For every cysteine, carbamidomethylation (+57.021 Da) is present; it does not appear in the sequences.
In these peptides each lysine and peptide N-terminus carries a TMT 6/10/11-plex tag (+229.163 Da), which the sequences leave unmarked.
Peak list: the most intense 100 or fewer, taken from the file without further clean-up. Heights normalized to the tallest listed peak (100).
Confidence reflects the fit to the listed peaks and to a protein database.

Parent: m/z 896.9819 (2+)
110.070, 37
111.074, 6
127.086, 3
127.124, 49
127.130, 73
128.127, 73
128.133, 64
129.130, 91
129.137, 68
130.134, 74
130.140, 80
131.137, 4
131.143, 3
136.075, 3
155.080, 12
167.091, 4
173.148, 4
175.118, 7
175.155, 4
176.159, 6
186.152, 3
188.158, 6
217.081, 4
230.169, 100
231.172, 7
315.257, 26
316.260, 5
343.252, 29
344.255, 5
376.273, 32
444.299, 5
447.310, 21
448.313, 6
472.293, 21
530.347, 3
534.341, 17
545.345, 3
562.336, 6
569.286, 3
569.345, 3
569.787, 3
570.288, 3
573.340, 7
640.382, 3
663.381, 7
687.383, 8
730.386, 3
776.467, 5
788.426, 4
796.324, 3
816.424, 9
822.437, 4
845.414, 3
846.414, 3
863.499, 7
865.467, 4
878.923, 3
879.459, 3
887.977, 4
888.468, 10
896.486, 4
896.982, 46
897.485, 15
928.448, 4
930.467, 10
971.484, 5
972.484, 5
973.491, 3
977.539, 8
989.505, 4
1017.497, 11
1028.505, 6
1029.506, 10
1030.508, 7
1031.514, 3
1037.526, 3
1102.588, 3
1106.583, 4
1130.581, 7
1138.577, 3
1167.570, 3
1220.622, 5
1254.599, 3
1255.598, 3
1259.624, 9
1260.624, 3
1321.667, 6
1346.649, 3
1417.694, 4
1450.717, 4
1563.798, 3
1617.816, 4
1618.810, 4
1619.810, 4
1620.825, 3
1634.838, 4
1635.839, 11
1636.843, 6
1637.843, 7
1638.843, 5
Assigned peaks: 376.273 y1 +K | 447.310 y2 +A | 534.341 y3 +S | 663.381 y4 +E | 776.467 y5 +L | 863.499 y6 +S | 977.539 y7 +N | 1106.583 y8 +E | 1220.622 y9 +N | 1321.667 y10 +T | 1450.717 y11 +E | 343.252 b1 +I | 472.293 b2 +E | 573.340 b3 +T | 687.383 b4 +N | 816.424 b5 +E | 930.467 b6 +N | 1017.497 b7 +S | 1130.581 b8 +L | 1259.624 b9 +E | 1346.649 b10 +S | 1417.694 b11 +A | 315.257 a1 | 444.299 a2 | 545.345 a3 | 788.426 a5 | 989.505 a7 | 1102.588 a8 | 887.977 parent-H2O^2 | 888.468 parent-NH3^2 | 896.982 parent^2 | 217.081 internal ES | 230.169 whole tag | 127.124 reporter ion | 127.130 reporter ion | 128.127 reporter ion | 128.133 reporter ion | 129.130 reporter ion | 129.137 reporter ion | 130.134 reporter ion | 130.140 reporter ion | 131.137 reporter ion | 131.143 reporter ion | 231.172 whole tag+i | 316.260 a1+i | 344.255 b1+i | 448.313 y2+i | 897.485 parent^2+i | 1260.624 b9+i
Suggested sequence: IETNENSLESAK
Match confidence: confident
Competing matches: none
PTMs: only the fixed ones
Formula: C70[13C]8H131N17[15N]2O28
Calculated mass: 1791.9620 Da
Precursor mass error: -7.1 ppm
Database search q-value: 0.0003
Order taken from the database: none

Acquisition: The proteins were cleaved with trypsin. These are HCD spectra.